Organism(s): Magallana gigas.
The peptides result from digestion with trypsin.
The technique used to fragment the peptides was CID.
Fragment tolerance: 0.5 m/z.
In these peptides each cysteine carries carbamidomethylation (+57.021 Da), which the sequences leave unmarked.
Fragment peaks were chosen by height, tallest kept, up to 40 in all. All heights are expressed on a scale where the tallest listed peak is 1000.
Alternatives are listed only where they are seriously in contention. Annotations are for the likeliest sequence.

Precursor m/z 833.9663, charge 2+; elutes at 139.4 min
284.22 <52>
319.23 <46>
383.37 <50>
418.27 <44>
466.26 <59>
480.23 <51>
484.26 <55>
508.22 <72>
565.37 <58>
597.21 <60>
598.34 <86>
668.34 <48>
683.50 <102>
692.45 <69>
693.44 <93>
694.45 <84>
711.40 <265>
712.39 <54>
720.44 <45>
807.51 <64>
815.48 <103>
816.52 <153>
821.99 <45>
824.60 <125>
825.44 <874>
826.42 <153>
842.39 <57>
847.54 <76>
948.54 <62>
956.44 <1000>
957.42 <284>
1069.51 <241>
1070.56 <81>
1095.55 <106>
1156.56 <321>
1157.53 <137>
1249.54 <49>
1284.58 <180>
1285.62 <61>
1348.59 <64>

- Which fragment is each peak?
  {"319.23": "y3 +ATK", "418.27": "y4 +V", "825.44": "y7 +PFY", "956.44": "y8 +M", "1069.51": "y9 +L", "1156.56": "y10 +S", "1284.58": "y11 +Q", "692.45": "y12^2+ +V", "284.22": "b3 +GII", "383.37": "b4 +V", "598.34": "b6 +QS", "711.40": "b7 +L", "842.39": "b8 +M", "1249.54": "b11 +PFY", "1348.59": "b12 +V", "807.51": "y7-H2O", "693.44": "b7-H2O", "683.50": "y12-H2O^2+ or a7", "712.39": "b7 iso1", "826.42": "y7 iso1", "957.42": "y8 iso1", "1070.56": "y9 iso1", "1157.53": "y10 iso1", "1285.62": "y11 iso1"}

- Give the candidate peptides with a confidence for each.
  GIIVQSLMPFYVATK
Confidence: 99%
Alternatives: nothing close